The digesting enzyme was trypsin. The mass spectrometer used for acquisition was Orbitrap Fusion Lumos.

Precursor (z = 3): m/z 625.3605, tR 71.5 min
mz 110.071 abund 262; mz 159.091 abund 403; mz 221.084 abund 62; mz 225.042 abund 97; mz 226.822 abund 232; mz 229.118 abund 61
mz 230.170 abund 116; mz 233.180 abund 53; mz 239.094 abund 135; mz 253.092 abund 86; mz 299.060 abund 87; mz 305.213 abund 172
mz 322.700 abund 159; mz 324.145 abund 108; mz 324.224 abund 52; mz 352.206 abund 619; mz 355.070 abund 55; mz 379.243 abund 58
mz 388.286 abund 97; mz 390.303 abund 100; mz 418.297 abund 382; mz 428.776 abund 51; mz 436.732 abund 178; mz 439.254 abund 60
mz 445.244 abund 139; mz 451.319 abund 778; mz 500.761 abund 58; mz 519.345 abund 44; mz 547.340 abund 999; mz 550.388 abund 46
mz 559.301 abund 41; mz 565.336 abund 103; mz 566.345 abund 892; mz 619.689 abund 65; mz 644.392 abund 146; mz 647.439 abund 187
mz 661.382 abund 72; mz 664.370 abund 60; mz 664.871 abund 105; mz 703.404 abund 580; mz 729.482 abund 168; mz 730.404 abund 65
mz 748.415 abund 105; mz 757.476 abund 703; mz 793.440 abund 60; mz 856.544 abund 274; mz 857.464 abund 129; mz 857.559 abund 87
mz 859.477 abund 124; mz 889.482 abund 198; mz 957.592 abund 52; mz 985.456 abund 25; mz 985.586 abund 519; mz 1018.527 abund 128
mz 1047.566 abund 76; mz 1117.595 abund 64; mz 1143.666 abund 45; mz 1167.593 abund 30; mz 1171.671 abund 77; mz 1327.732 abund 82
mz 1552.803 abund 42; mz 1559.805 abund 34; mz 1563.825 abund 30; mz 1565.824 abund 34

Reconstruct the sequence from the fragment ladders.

Precursor: m/z 625.3605; charge: 3+; neutral mass: 1873.060 Da.

Beginning at water plus a proton (19.018), read the y ions from the C-terminus:
y1 451.319: +432.301 = K(+304.21)
y2 566.345: +115.026 = D
y3 703.404: +137.059 = H
y4 889.482: +186.078 = W
y5 1018.527: +129.045 = E
y6 1117.595: +99.068 = V
y8 1327.732: +210.137 = a gap that could be L/I + P
What remains between the final y ion and the whole peptide (MH+)? 546.33 = a gap that could be E + L/I, after taking off the terminal +304.21

Series: b; read from: N-terminus; start: a proton (1.007):
b1 418.297: +417.290 = L/I with the terminal +304.21
b2 547.340: +129.043 = E
b3 644.392: +97.052 = P
b4 757.476: +113.084 = L/I
b5 856.544: +99.068 = V
b6 985.586: +129.042 = E
b7 1171.671: +186.085 = W
Last b -> MH+ - H2O (whole peptide): 684.39 = an unresolved gap

Sequence matched: [TMTpro]-IEPIVEWHDK[TMTpro] (theoretical mass 1873.059 Da). The masses do not tell L from I, so that choice is not read from the ladders.

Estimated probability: 99%
Assigned peaks:
H immonium: 110.071
W immonium: 159.091
internal VE: 229.118
internal HD: 253.092
intact tag: 305.213
internal WH: 324.145
y3(2+): 352.206
a1: 390.303
b1: 418.297
y4-17(2+): 436.732
internal EPIV: 439.254
y4(2+): 445.244
y1: 451.319
y5-18(2+): 500.761
a2: 519.345
b2: 547.340
y6(2+): 559.301
y2: 566.345
p-17(3+): 619.689
b3: 644.392
y8(2+): 664.370
y3: 703.404
a4: 729.482
b4: 757.476
b5: 856.544
y4: 889.482
a6: 957.592
b6: 985.586
y5: 1018.527
y6: 1117.595
a7: 1143.666
b7: 1171.671
y8: 1327.732